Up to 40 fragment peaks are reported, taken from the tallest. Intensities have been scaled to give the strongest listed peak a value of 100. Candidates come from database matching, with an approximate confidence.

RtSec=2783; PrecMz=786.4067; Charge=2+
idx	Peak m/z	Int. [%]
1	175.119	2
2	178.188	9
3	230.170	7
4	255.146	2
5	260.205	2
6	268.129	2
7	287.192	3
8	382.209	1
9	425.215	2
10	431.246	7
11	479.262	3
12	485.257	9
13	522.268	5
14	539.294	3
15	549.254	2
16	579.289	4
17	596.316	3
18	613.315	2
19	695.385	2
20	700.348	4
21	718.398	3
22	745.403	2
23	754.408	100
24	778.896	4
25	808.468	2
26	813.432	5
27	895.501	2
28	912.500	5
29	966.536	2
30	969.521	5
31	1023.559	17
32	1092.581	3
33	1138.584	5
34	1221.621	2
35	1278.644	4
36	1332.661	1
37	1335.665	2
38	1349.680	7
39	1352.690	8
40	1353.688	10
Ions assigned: 175.119 = y1+ +R | 539.294 = y5+ | 596.316 = y6+ +G | 695.385 = y7+ +V | 808.468 = y8+ +I | 895.501 = y9+ +S | 966.536 = y10+ +A | 1023.559 = y11+ +G | 1138.584 = y12+ +D | 287.192 = b1+ +(tmt)-G | 549.254 = b3+ +M(ox)D | 255.146 = y2-NH3+ | 425.215 = y4-NH3+ | 522.268 = y5-NH3+ | 579.289 = y6-NH3+ | 1221.621 = y13-CH4SO+ | 485.257 = b3-CH4SO+ | 613.315 = b5-CH4SO+ | 700.348 = b6-CH4SO+ | 813.432 = b7-CH4SO+ | 912.500 = b8-CH4SO+ | 969.521 = b9-CH4SO+ | 754.408 = precursor-CH4SO++ | 268.129 = internal GPP(ox) | 230.170 = cleaved tag
Peptide candidates:
#1 (tmt)-GM(ox)DGASIVGPP(ox)GPR	0.70
Observed mass: 1570.799 Da

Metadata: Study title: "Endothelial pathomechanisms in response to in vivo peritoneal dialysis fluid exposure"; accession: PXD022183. The biological material was derived from Homo sapiens. Proteins were proteolysed with trypsin. The instrument was Q Exactive, and the fragmentation method was HCD.